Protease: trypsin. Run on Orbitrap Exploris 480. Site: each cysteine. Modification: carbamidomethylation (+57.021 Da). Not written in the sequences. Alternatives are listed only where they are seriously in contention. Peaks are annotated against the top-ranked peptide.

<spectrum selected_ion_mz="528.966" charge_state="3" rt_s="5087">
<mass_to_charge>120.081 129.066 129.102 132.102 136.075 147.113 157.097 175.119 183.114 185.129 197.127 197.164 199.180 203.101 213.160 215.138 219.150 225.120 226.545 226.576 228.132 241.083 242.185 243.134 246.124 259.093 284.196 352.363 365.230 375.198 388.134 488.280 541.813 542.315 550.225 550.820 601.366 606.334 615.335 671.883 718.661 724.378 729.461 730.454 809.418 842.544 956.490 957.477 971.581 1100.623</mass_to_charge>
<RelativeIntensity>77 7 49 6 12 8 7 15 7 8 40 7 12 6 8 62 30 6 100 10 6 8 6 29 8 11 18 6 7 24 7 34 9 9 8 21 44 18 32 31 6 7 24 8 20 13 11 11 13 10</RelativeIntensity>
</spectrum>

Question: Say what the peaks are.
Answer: [(175.119, "y1"), (185.129, "int. IA"), (215.138, "a2"), (225.120, "b2-H2O"), (241.083, "int. EE-H2O"), (242.185, "int. LK"), (243.134, "b2"), (259.093, "int. EE"), (365.230, "y6^2+"), (375.198, "y3"), (388.134, "int. EEE"), (488.280, "y4"), (541.813, "y9-H2O^2+"), (542.315, "y9-H2O^2+ isotope"), (550.820, "y9^2+"), (601.366, "y5"), (606.334, "y10-H2O^2+"), (615.335, "y10^2+"), (671.883, "y11^2+"), (729.461, "y6"), (842.544, "y7"), (971.581, "y8"), (1100.623, "y9")]

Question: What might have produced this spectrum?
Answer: ELLEEELKIIAER - 0.99

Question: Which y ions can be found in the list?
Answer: y1, y3, y4, y5, y6, y7, y8, y9, y10 and y11.

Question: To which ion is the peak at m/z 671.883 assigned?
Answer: The ion observed at m/z 671.883 is y11^2+. It represents the last 11 residues (LEEELKIIAER), charge 2+.

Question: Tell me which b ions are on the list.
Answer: b2.

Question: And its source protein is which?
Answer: Glycosyl transferase family 1 (CBS1_00240, A0ABX5QPF0), residues 203 to 215.